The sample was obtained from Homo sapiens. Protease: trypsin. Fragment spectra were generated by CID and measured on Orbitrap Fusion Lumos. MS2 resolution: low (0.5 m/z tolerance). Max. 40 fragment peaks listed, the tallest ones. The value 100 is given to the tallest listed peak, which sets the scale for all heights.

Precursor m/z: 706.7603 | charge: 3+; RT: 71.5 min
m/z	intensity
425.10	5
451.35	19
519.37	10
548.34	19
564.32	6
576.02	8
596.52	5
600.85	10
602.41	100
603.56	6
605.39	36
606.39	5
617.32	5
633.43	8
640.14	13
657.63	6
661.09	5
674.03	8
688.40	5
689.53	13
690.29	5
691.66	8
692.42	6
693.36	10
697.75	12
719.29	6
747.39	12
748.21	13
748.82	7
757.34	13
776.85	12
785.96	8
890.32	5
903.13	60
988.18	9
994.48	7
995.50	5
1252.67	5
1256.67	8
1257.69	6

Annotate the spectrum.
451.35 -> y(1) +K[TMTpro], 548.34 -> y(2) +P, 605.39 -> y(3) +G, 519.37 -> y(4)^2 +K[TMTpro], 576.02 -> y(5)^2 +L, 633.43 -> y(6)^2 +D, 747.39 -> y(8)^2 +DL, 903.13 -> y(11)^2 +PDV, 602.41 -> y(11)^3, 640.14 -> y(12)^3 +I, 757.34 -> b(11)^2, 785.96 -> b(12)^2 +G, 776.85 -> b(12)-H2O^2, 606.39 -> y(3) 13C

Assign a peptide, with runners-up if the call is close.
ISIPDVDLDLK[TMTpro]GPK[TMTpro]
Conf.: 0.99

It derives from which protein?
Neuroblast differentiation-associated protein AHNAK (AHNAK, Q09666), residues 4849 to 4862.

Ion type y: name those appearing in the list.
y1, y2, y3, y4, y5, y6, y8, y11 and y12.